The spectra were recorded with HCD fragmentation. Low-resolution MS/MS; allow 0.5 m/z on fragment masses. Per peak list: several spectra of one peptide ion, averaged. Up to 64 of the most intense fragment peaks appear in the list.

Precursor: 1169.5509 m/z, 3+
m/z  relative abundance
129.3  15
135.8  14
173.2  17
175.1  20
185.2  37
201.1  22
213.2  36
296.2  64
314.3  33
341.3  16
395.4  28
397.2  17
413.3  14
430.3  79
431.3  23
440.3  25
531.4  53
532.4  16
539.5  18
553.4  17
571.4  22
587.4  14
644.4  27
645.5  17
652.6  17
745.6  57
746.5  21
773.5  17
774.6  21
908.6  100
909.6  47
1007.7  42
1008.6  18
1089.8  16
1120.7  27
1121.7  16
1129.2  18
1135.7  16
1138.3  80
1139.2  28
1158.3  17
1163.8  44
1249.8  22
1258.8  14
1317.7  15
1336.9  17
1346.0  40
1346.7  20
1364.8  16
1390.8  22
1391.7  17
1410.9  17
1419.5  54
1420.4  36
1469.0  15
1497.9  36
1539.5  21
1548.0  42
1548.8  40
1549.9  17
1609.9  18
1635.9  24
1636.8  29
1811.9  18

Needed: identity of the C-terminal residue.
Arginine, symbol R.

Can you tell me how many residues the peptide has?
The peptide is 33 residues long.

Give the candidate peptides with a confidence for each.
VLTVTGVFGTQEPHDDGGGC[Carbamidomethyl]DDELVYTLTPASR, probability 0.99

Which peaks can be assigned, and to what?
y1 (175.1) | y4 (430.3) | y5 (531.4) | y6 (644.4) | y7 (745.6) | y8 (908.6) | y9 (1007.7) | y10 (1120.7) | y11 (1249.8) | y12 (1364.8) | y20²⁺ (1089.8) | y21²⁺ (1138.3) | y25²⁺ (1346.0) | y26²⁺ (1419.5) | y27²⁺ (1469.0) | y29²⁺ (1548.0) | b2 (213.2) | b3 (314.3) | b6 (571.4) | b29²⁺ (1539.5) | b3-H2O (296.2) | b4-H2O (395.4) | b6-H2O (553.4) | b7-H2O (652.6) | a2 (185.2) | b4 or y4-NH3 (413.3) | prec-H2O³⁺ (1163.8) | y4 iso1 (431.3) | y5 iso1 (532.4) | y7 iso1 (746.5) | y8 iso1 (909.6) | y9 iso1 (1008.6) | y10 iso1 (1121.7)

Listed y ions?
y1, y4, y5, y6, y7, y8, y9, y10, y11, y12, y20, y21, y25, y26, y27 and y29.

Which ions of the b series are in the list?
b2, b3, b6 and b29.

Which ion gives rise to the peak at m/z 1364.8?
What appears at m/z 1364.8 is y12, namely the last 12 residues (DELVYTLTPASR), charge 1+.